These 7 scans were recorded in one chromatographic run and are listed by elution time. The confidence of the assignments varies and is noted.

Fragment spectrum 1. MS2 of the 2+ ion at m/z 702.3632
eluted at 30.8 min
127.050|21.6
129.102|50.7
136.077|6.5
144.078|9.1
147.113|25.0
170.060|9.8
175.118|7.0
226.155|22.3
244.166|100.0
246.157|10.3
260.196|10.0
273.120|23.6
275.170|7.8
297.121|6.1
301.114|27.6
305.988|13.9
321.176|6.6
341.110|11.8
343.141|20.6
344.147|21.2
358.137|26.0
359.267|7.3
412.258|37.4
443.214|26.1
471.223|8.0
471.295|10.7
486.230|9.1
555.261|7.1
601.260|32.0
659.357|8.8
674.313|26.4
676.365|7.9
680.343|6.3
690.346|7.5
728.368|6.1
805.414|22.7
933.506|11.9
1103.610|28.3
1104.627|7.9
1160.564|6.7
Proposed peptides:
1. (+57.02)-NEGIKEYTPAPK: 0.70
2. something else: 0.30
Fragment assignments: 129.102 is y1-H2O, 136.077 is imm Y, 144.078 is a1, 147.113 is y1, 226.155 is y2-H2O, 244.166 is y2, 273.120 is a2, 301.114 is b2, 341.110 is b3-NH3, 358.137 is b3, 412.258 is y4, 471.223 is b4, 676.365 is y6, 728.368 is b6, 805.414 is y7, 933.506 is y8, 1103.610 is y10, 1160.564 is b10

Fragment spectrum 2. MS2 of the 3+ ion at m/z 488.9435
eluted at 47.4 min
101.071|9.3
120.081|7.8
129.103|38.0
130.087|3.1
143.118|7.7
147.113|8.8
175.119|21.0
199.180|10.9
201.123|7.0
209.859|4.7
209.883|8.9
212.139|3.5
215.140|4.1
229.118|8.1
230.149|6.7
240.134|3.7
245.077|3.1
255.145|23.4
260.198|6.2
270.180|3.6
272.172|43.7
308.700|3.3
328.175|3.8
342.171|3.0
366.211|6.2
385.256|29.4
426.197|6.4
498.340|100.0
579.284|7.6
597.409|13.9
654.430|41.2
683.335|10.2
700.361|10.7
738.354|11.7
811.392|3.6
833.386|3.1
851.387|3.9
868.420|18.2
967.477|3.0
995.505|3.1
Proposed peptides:
1. TKGLN(-17.03)GEQGVIIPR: 0.65
2. something else: 0.35
Fragment assignments: 101.071 is imm Q, 175.119 is y1, 212.139 is b2-H2O, 230.149 is b2, 240.134 is b5-H2O++, 255.145 is y2-NH3, 270.180 is internal-GVI, 272.172 is y2, 342.171 is b7++, 385.256 is y3, 426.197 is b9-NH3++, 498.340 is y4, 597.409 is y5, 654.430 is y6, 683.335 is b7, 811.392 is b8, 851.387 is b9-NH3, 868.420 is b9, 967.477 is b10

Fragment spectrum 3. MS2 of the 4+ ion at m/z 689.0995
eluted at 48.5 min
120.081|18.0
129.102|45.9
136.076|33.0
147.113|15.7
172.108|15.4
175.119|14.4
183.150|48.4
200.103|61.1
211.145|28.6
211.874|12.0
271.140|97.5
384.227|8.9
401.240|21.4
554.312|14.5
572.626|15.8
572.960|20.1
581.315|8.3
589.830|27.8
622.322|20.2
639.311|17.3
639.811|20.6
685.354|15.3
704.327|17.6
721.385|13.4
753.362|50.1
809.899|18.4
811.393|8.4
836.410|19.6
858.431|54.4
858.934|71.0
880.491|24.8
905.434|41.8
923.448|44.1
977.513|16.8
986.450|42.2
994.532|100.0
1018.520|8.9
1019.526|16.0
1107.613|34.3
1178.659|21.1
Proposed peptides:
1. IIEHEVDSIPIVEYKGEDKNHMR with an M+2 precursor: 0.99
Fragment assignments: 136.076 is imm Y, 175.119 is y1, 572.626 is y14+++, 572.960 is y14+++ 13C, 622.322 is b5, 639.311 is y10++, 639.811 is y10++ 13C, 685.354 is y5, 721.385 is b6, 753.362 is y12++, 809.899 is y13++, 836.410 is b7, 858.431 is y14++, 858.934 is y14++ 13C, 905.434 is b8-H2O, 923.448 is b8, 986.450 is y8, 1018.520 is b9-H2O, 1019.526 is b9-H2O 13C

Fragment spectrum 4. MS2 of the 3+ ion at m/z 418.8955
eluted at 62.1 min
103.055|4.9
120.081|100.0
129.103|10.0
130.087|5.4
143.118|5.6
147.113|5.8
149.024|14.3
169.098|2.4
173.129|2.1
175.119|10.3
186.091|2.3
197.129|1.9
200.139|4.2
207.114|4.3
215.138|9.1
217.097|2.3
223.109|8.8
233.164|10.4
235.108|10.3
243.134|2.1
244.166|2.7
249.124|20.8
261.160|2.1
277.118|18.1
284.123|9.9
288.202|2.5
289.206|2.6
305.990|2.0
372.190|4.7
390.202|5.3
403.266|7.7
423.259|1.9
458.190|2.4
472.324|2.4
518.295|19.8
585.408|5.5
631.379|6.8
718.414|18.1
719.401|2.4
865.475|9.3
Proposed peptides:
1. FEIFSIDK(+57.02)AK: 0.75
2. something else: 0.25
Fragment assignments: 120.081 is imm F, 129.103 is y1-H2O, 130.087 is y1-NH3, 147.113 is y1, 200.139 is y2-H2O, 207.114 is internal-FS-CO, 215.138 is internal-EI-CO, 217.097 is internal-FS-H2O, 233.164 is internal-IF-CO, 235.108 is internal-FS, 243.134 is internal-EI, 249.124 is a2, 261.160 is internal-IF, 277.118 is b2, 372.190 is b3-H2O, 390.202 is b3, 403.266 is y3, 518.295 is y4, 631.379 is y5, 718.414 is y6, 865.475 is y7

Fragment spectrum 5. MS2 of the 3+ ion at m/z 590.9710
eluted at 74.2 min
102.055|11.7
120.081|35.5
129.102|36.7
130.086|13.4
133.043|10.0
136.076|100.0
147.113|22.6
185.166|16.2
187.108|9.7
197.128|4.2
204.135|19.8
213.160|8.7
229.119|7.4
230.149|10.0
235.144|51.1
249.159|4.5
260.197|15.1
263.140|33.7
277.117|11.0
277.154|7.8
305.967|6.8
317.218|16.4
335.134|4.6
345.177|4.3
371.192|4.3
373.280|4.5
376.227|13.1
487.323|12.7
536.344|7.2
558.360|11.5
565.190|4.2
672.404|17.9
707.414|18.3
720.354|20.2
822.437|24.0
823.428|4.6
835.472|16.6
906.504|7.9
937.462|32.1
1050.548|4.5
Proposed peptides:
1. TKDVFELDN(+0.98)GNYLLK with an M+1 precursor: 0.90
Fragment assignments: 102.055 is imm E, 120.081 is imm F, 129.102 is y1-H2O, 130.086 is y1-NH3, 136.076 is imm Y, 147.113 is y1, 229.119 is internal-LD, 230.149 is b2, 249.159 is internal-YL-CO, 260.197 is y2, 277.117 is internal-FE, 277.154 is internal-YL, 335.134 is internal-GNY, 345.177 is b3, 373.280 is y3, 536.344 is y4, 707.414 is y6, 720.354 is b6, 822.437 is y7, 937.462 is y8, 1050.548 is y9

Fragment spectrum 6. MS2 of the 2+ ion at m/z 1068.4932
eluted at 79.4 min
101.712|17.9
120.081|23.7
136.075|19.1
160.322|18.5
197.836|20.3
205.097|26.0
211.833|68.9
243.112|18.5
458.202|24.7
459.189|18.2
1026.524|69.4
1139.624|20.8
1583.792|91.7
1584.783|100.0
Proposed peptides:
1. GFESMPESMITQSSVSYVR with an M+1 precursor: 0.60
2. something else: 0.40
Fragment assignments: 120.081 is imm F, 136.075 is imm Y, 205.097 is b2, 1026.524 is y9, 1139.624 is y10, 1583.792 is y14, 1584.783 is y14 13C

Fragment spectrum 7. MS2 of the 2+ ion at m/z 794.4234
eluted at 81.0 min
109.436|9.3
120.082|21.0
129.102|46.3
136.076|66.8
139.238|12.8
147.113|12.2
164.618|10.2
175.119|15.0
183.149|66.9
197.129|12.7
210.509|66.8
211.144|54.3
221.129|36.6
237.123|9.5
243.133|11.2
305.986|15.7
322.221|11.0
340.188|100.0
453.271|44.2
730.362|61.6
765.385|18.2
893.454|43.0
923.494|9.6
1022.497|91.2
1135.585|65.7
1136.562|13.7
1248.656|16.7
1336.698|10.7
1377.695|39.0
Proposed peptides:
1. PLEIIEQYGADALR: 0.99
Fragment assignments: 136.076 is imm Y, 175.119 is y1, 183.149 is a2, 211.144 is b2, 243.133 is internal-LE, 340.188 is b3, 453.271 is b4, 765.385 is y7, 893.454 is y8, 1022.497 is y9, 1135.585 is y10, 1248.656 is y11, 1377.695 is y12

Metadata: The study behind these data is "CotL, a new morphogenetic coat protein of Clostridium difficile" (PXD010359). The origin of the sample is Clostridioides difficile 630. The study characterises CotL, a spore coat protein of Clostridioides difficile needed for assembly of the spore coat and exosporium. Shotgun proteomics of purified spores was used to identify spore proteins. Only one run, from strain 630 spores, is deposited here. Spore protein pellets in 8 M urea/100 mM NH4HCO3, sonicated, reduced (TCEP), alkylated (iodoacetamide), digested with Lys-C then trypsin, C18 desalted; nLC-1000 coupled to Q Exactive HF, DDA. Digestion of the proteins employed trypsin. Recorded with HCD fragmentation (instrument: Q Exactive HF).